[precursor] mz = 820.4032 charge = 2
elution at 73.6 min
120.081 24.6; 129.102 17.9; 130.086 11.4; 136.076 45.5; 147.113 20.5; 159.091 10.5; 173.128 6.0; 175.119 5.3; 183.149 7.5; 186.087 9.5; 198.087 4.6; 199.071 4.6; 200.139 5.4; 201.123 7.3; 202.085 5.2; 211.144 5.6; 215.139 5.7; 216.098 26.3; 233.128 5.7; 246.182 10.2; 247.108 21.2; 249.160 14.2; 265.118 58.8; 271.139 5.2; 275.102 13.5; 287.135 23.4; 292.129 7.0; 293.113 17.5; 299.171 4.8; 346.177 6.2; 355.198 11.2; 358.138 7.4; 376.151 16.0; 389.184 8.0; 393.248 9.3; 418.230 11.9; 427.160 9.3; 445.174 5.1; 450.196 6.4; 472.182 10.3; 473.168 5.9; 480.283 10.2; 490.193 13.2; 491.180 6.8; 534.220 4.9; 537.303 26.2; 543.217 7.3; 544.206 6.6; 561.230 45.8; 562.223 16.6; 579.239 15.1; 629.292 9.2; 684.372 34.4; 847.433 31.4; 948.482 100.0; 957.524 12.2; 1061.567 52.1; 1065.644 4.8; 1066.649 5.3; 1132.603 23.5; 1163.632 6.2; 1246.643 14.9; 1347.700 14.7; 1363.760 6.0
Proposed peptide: EYTNAITYFGSFVK
Match confidence: confident, 99%
Elemental formula: C78H110N16O23
Matched intensity: 74%
Observed mass: 1638.792 Da
Fragment matches: y1 +K = 147.11 | y2 +V = 246.18 | y3 +F = 393.25 | y4 +S = 480.28 | y5 +G = 537.30 | y6 +F = 684.37 | y7 +Y = 847.43 | y8 +T = 948.48 | y9 +I = 1061.57 | y10 +A = 1132.60 | y11 +N = 1246.64 | y12 +T = 1347.70 | b2 +EY = 293.11 | b5 +TNA = 579.24 | y1-H2O = 129.10 | y1-NH3 = 130.09 | b2-H2O = 275.10 | b3-H2O = 376.15 | b4-H2O = 490.19 | b4-NH3 = 491.18 | b5-H2O = 561.23 | a2 = 265.12 | NA internal = 186.09 | TN-H2O internal = 198.09 | IT internal = 215.14 | TN internal = 216.10 | TNA internal = 287.14 | FGS internal = 292.13 | NAI internal = 299.17 | YTNA internal = 450.20 | Imm-F = 120.08 | Imm-Y = 136.08

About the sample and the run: The analysed material came from Maribacter sp. MAR_2009_72. Digestion protease: trypsin. Fragment spectra were generated by HCD and measured on Q Exactive HF.